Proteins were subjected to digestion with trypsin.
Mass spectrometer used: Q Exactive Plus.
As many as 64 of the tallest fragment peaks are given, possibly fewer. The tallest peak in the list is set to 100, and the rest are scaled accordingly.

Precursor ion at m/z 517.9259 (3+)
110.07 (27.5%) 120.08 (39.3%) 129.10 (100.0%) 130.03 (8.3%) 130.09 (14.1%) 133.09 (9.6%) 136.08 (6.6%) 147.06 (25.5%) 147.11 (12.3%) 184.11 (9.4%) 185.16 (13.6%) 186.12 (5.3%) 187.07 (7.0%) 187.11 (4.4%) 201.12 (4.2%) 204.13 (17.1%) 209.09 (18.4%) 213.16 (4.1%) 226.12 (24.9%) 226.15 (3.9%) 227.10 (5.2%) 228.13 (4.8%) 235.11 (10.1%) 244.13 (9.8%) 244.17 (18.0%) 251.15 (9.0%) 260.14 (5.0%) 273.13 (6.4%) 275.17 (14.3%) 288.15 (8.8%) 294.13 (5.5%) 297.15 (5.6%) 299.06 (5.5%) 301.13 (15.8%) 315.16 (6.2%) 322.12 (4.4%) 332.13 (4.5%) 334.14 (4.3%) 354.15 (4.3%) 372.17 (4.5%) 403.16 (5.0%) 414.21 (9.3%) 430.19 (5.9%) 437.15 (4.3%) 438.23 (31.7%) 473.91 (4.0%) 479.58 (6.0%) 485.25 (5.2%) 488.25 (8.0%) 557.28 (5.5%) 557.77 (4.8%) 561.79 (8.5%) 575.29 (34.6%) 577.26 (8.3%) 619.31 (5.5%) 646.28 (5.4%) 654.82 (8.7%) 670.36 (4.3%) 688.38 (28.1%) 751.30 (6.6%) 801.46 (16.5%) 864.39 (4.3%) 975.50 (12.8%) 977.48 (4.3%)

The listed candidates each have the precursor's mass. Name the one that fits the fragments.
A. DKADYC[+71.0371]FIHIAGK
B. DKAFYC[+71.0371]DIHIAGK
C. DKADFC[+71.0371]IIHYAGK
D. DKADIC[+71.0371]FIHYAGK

Choice C (DKADFC[+71.0371]IIHYAGK). Compare the matched b and y ions: 9 for A, 7 for B, 21 for C and 16 for D.

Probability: 90%
Peak annotations: 110.07 = imm H, 120.08 = imm F, 129.10 = y1-H2O+, 130.09 = y1-NH3+, 136.08 = imm Y, 147.11 = y1+, 186.12 = y2-H2O+, 187.07 = internal AD, 187.11 = y2-NH3+, 204.13 = y2+, 226.12 = b2-H2O+, 227.10 = b2-NH3+, 235.11 = internal YA, 244.13 = b2+, 251.15 = internal IH, 273.13 = internal HY-CO, 275.17 = y3+, 288.15 = y5++, 294.13 = internal FC[+71.0371]-CO, 297.15 = b3-H2O+, 301.13 = internal HY, 315.16 = b3+, 322.12 = internal FC[+71.0371], 334.14 = internal ADF, 372.17 = internal HYA, 414.21 = internal IHY, 430.19 = b4+, 437.15 = internal DFC[+71.0371], 438.23 = y4+, 479.58 = y12+++, 485.25 = internal IHYA, 488.25 = y8++, 557.77 = b9++, 561.79 = y9++, 575.29 = y5+, 577.26 = b5+, 619.31 = y10++, 654.82 = y11++, 688.38 = y6+, 751.30 = b6+, 801.46 = y7+, 864.39 = b7+, 975.50 = y8+, 977.48 = b8+